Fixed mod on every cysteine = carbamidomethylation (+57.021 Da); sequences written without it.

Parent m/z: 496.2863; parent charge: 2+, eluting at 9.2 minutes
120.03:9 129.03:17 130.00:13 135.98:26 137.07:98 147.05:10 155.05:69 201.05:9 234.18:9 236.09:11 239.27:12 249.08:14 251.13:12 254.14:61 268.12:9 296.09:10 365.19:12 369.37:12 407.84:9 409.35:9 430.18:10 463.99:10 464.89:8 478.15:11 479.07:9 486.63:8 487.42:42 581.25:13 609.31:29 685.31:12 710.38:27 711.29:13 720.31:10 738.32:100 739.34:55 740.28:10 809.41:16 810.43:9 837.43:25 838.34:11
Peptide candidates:
#1 R[Label:13C(6)15N(4)]GGQSLEVK[Label:13C(6)15N(2)] (prob. 99%)
PTMs: a heavy SILAC label on R1 and a heavy SILAC label on K9 | Formula: C28[13C]12H72N8[15N]6O14 | Theoretical neutral mass: 990.5577 Da | Explained intensity: 69% | Bonds covered: 3 of 8 | Source protein: Obg-like ATPase 1 (OLA1, P38219) | Protein positions: 173-181 | Measured neutral mass: 990.558 Da | Residues the ladder does not order: R1-L6
Annotation: 155.05 y1 +K[Label:13C(6)15N(2)] | 254.14 y2 +V | 609.31 b6 | 738.32 b7 +E | 837.43 b8 +V | 137.07 y1-H2O | 236.09 y2-H2O | 365.19 y3-H2O | 478.15 b5-H2O | 720.31 b7-H2O | 581.25 a6 | 710.38 a7 | 809.41 a8 | 487.42 prec-H2O(2+) | 739.34 b7 13C | 838.34 b8 13C

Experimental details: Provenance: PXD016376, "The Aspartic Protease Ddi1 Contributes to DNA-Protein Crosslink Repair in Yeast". Sample: Saccharomyces cerevisiae. Sample conditions: material: chromatin fraction. The digestion used trypsin. The instrument was Orbitrap Fusion, and the fragmentation method was HCD. The fragment scans are low resolution (about ±0.5 m/z).